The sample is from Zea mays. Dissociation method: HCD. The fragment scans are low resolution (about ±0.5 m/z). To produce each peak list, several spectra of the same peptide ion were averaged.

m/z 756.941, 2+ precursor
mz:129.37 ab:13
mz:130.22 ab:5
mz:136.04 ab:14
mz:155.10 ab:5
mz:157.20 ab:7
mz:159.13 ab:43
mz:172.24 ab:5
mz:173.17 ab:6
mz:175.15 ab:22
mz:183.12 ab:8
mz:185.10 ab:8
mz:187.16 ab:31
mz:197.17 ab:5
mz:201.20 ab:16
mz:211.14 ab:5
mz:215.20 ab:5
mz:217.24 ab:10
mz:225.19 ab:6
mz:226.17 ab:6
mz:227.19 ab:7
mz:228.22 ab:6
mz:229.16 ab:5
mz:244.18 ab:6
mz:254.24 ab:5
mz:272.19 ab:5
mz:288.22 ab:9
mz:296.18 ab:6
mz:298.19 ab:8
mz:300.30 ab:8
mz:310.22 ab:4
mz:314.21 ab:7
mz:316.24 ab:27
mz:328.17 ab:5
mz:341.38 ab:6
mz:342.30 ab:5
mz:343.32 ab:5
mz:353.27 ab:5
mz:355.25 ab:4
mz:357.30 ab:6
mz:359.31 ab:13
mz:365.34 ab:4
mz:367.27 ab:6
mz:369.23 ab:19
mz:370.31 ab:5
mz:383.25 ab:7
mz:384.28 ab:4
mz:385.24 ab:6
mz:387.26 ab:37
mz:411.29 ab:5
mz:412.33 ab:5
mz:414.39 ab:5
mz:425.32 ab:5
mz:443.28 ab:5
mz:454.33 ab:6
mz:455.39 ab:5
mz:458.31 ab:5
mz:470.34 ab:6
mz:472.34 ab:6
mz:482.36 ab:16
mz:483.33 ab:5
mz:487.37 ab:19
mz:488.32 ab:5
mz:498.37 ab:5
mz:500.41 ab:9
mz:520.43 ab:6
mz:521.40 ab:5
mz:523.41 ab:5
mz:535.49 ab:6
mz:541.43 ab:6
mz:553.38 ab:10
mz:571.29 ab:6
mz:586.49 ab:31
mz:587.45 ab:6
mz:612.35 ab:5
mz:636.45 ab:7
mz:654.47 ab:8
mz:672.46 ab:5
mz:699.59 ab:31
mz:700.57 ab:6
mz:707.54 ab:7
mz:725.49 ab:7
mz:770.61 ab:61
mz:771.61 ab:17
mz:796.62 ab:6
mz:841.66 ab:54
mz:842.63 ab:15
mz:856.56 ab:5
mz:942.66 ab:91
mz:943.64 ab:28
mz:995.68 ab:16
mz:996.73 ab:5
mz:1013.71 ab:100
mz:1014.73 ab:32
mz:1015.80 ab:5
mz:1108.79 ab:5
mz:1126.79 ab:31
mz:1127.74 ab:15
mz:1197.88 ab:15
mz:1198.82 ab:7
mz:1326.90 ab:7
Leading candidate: SVEALATAALVQAIR
Est. probability: 99%
Close rivals: nothing close
Modifications: none
Molecular formula: C66H117N19O21
Calculated mass: 1511.8671 Da
Intensity explained: 72%
Backbone bonds with an ion: 12 of 14
Order not shown by the fragments: S1-V2, A13-I14
Fragment annotation:
157.20: y1-H2O
159.13: a2
175.15: y1
187.16: b2
288.22: a3 or y2
298.19: b3-H2O
316.24: b3
341.38: y3-H2O
359.31: y3
369.23: b4-H2O
370.31: b4-H2O isotope
387.26: b4
470.34: y4-NH3
472.34: a5
482.36: b5-H2O
483.33: b5-H2O isotope
487.37: y4
488.32: y4 isotope
500.41: b5
553.38: b6-H2O
586.49: y5
587.45: y5 isotope
654.47: b7-H2O
672.46: b7
699.59: y6
700.57: y6 isotope
725.49: b8-H2O
770.61: y7
771.61: y7 isotope
841.66: y8
842.63: y8 isotope
942.66: y9
943.64: y9 isotope
995.68: y10-H2O
1013.71: y10
1014.73: y10 isotope
1108.79: y11-H2O
1126.79: y11
1127.74: y11 isotope
1197.88: y12
1198.82: y12 isotope
1326.90: y13